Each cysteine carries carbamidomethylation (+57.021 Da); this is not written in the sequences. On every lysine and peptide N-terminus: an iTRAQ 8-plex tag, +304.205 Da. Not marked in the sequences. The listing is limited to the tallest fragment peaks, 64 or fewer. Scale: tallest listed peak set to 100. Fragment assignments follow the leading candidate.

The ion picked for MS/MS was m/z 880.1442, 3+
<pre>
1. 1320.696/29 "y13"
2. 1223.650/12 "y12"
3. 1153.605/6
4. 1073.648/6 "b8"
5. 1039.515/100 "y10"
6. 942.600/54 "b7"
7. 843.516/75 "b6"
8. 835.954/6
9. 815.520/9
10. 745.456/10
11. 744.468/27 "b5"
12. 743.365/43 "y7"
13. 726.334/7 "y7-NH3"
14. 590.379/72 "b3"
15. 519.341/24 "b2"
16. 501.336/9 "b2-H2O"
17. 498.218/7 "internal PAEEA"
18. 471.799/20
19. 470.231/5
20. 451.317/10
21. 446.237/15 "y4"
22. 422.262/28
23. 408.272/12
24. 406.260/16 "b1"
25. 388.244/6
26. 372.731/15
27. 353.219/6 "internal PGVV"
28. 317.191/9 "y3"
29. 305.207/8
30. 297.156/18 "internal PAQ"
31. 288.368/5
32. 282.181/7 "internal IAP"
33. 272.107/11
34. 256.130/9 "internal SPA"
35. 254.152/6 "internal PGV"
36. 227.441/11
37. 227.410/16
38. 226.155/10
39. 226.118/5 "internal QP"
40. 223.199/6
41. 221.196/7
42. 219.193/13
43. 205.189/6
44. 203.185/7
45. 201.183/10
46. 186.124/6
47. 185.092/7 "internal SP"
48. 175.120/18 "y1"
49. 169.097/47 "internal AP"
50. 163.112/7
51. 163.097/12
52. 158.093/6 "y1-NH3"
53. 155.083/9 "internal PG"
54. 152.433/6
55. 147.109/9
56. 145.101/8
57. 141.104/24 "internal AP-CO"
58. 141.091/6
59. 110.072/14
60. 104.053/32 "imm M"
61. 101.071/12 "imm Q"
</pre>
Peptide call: TIAPGVVMASSPALPAQPAEEAAR
Certainty: 99%
Modified residues: only the fixed ones
Chemical formula: C108[13C]7H192N31[15N]O36S
Share of listed intensity explained: 70%
Bonds covered: 14 of 23
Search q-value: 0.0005
Protein: cAMP responsive element binding protein 1 (CREB1, A0A452GAP2)
Protein positions: 261-284
Order taken from the database: P4-G5, A9-S11, A13-L14, P15-Q17, P18-E20

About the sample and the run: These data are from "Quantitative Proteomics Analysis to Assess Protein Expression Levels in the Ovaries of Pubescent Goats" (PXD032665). Species: Capra hircus. Sample details: strain: Anhui white goat; material: ovary; itraq mix: prepubertal and pubertal ovaries. The digest was prepared with trypsin. Data acquired on Q Exactive HF.